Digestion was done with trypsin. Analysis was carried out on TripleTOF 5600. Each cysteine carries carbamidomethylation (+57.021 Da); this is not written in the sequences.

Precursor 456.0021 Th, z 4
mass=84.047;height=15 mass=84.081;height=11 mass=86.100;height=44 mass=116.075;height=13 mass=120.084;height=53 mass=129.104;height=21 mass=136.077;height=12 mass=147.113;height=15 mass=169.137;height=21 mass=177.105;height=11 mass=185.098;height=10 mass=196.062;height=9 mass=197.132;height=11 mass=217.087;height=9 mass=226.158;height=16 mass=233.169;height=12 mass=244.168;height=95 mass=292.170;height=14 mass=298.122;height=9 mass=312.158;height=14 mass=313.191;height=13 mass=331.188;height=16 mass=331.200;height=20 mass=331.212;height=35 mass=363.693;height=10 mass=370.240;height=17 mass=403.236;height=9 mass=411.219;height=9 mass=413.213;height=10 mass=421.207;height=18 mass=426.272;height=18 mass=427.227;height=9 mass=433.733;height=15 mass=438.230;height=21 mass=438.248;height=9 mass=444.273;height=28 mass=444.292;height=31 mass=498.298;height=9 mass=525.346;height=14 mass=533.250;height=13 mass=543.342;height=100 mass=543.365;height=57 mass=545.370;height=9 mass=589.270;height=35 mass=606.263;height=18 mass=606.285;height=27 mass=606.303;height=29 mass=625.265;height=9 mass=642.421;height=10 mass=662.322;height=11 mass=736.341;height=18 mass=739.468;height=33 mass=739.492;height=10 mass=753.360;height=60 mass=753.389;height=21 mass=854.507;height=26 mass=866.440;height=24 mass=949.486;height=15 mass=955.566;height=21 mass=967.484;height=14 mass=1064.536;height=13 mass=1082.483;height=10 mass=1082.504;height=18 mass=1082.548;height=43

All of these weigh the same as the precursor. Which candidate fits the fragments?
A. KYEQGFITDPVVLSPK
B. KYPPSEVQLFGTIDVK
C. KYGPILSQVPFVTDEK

KYEQGFITDPVVLSPK, candidate A.

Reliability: 0.99
Fragment ions: {"147.113": "y1", "244.168": "y2", "331.200": "y3", "444.273": "y4", "543.342": "y5", "642.421": "y6", "739.468": "y7", "370.240": "y7 2+", "854.507": "y8", "292.170": "b2", "421.207": "b3", "606.285": "b5", "753.360": "b6", "866.440": "b7", "967.484": "b8", "1082.504": "b9", "313.191": "y3-H2O", "426.272": "y4-H2O", "525.346": "y5-H2O", "589.270": "b5-NH3", "736.341": "b6-NH3", "949.486": "b8-H2O", "533.250": "b9-NH3 2+", "312.158": "int. DPV", "84.081": "immonium K-NH3", "136.077": "immonium Y"}